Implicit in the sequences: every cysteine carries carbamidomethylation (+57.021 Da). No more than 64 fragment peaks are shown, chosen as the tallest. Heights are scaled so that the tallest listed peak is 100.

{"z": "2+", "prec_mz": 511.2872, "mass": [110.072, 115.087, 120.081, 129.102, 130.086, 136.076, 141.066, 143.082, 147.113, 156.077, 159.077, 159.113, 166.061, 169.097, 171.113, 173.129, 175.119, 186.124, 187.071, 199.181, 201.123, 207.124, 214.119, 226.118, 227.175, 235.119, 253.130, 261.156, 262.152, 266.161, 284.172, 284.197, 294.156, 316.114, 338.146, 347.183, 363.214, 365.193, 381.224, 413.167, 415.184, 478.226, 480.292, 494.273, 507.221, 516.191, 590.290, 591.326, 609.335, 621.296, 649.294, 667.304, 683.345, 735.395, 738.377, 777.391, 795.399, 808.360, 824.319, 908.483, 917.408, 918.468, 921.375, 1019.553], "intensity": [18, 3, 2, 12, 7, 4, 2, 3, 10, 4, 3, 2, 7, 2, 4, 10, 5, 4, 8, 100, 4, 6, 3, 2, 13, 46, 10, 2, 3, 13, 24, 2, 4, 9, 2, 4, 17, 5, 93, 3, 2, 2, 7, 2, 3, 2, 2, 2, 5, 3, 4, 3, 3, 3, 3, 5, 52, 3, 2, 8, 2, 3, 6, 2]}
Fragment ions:
y1+ +K	147.113
y2+ +H	284.172
y3+ +P	381.224
y4+ +V	480.292
y5+ +E	609.335
y6+ +E	738.377
y7+ +G	795.399
y8+ +I	908.483
b2+ +LI	227.175
b3+ +G	284.197
y1-H2O+	129.102
y1-NH3+	130.086
y2-H2O+	266.161
y3-H2O+	363.214
y5-H2O+	591.326
y7-H2O+	777.391
a2+	199.181
GE-CO internal	159.077
IG internal	171.113
GE internal	187.071
PH-CO internal	207.124
PH internal	235.119
GEE internal	316.114
GEEV internal	415.184
Imm-H	110.072
Plausible peptides:
1. LIGEEVPHK, probability 0.99
PTMs: none | Chemical formula: C46H76N12O14 | Share of listed intensity explained: 78% | Cleavages seen: 8 of 8 | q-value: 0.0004

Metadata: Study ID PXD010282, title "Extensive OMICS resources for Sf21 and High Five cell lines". The study's record names Spodoptera frugiperda and Trichoplusia ni. The sample: strain: Sf21; material: cells; extract: tryptic peptides, high pH reversed-phase prefractionated; method: MaxQuant Andromeda peak list, HCD FTMS. Protein cleavage by trypsin. Where isotope peaks gave a fragment's charge, it was converted to its singly charged m/z.